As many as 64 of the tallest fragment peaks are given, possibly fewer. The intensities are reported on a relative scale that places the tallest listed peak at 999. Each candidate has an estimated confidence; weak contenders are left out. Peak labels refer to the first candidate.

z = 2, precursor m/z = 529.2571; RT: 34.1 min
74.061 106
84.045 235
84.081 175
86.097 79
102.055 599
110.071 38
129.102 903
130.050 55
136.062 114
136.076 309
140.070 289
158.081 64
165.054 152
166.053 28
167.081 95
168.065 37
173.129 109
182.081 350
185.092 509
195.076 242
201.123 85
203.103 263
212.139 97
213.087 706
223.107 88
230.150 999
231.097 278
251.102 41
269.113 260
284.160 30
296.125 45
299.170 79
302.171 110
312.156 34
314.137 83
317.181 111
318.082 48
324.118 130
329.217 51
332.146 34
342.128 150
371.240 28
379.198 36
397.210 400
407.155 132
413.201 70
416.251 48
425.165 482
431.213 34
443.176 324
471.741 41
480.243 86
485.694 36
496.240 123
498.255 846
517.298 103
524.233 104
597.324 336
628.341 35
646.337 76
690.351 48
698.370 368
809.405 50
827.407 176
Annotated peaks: 74.061 is immonium T, 84.045 is immonium E-H2O, 84.081 is immonium K-NH3, 102.055 is a(1), 136.076 is immonium Y, 173.129 is TV-CO internal, 182.081 is y(1), 201.123 is TV internal, 203.103 is a(2), 212.139 is TK-H2O internal, 213.087 is b(2)-H2O, 230.150 is TK internal, 231.097 is b(2), 251.102 is y(2)-H2O, 269.113 is y(2), 284.160 is TVT-H2O internal, 299.170 is TKS-H2O internal, 302.171 is TVT internal, 317.181 is TKS internal, 329.217 is VTK internal, 332.146 is a(3), 342.128 is b(3)-H2O, 379.198 is y(3)-H2O, 397.210 is y(3), 416.251 is VTKS internal, 431.213 is TETV internal, 443.176 is b(4)-H2O, 480.243 is y(4)-H2O, 498.255 is y(4), 597.324 is y(5), 698.370 is y(6), 809.405 is y(7)-H2O, 827.407 is y(7)
Match: ETETVTKSY, 0.99
Mods: none
Formula: C45H72N10O19
Monoisotopic mass: 1056.4975 Da
Share of listed intensity explained: 65%
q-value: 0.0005
Protein match: Caldesmon (CALD1, Q05682)
Taxon: Homo sapiens
Measured neutral mass: 1056.500 Da
Stretches of unproven order: E1-T2

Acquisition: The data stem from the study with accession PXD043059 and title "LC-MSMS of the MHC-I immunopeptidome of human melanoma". The analysed material came from Homo sapiens. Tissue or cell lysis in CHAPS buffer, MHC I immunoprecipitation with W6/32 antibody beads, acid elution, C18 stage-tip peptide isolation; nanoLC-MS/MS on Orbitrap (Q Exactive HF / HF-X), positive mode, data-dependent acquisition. Which protease was used? None; the peptides were measured undigested.